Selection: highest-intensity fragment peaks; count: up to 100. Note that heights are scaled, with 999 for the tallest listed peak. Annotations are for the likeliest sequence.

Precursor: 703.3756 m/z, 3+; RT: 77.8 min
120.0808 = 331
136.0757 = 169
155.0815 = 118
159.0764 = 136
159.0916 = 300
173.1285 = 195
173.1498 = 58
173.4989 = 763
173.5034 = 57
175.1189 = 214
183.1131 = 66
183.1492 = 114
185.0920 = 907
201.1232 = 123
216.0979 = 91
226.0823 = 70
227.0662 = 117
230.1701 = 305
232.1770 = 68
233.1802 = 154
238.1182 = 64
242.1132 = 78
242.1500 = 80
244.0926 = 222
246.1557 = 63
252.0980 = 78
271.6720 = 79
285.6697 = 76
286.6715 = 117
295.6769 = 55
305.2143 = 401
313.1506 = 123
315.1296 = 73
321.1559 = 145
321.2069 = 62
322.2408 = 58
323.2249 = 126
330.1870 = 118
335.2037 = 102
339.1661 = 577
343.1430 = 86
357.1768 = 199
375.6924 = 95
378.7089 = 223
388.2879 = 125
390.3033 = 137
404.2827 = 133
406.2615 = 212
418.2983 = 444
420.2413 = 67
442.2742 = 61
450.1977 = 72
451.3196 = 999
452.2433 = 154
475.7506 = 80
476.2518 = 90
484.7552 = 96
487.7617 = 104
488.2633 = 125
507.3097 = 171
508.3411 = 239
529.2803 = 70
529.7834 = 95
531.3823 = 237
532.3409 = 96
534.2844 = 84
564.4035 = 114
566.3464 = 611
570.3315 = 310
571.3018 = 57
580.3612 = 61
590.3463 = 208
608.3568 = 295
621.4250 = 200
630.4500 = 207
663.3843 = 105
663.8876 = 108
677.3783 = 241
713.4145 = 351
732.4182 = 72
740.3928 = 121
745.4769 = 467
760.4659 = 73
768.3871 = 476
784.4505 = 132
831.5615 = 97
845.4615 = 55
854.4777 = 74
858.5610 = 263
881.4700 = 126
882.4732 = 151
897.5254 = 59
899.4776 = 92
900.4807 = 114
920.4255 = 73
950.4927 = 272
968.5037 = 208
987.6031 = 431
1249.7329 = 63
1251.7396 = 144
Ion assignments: 451.3196 [y1 +K[+304.2071]]; 566.3464 [y2 +D]; 713.4145 [y3 +F]; 784.4505 [y4 +A]; 899.4776 [y5 +D]; 406.2615 [b1 +[+304.2071]-T]; 507.3097 [b2 +T]; 608.3568 [b3 +T]; 768.3871 [b4 +C[+57.0215]]; 881.4700 [b5 +I]; 968.5037 [b6 +S]; 590.3463 [b3-H2O]; 950.4927 [b6-H2O]; 580.3612 [a3]; 740.3928 [a4]; 315.1296 [int(QDA)]; 357.1768 [int(LQD)]; 120.0808 [imm(F)]; 305.2143 [intact tag]
Possible identities:
1. [+304.2071]-TTTC[+57.0215]ISLQDAFDK[+304.2071], 99%
PTMs: a TMTpro tag on the N-terminus, carbamidomethylation on C4 and a TMTpro tag on K13
Elemental formula: C79[13C]14H152N18[15N]4O30S
Matched intensity: 30%
Backbone bonds with an ion: 11 of 12
Species: Rattus norvegicus
Observed mass: 2107.105 Da
Residues the ladder does not order: L7-Q8

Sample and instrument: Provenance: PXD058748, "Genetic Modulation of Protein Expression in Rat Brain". Source species: Rattus norvegicus. Conditions of this sample: material: whole brain. enzyme=trypsin. Instrument: Orbitrap Fusion, HCD.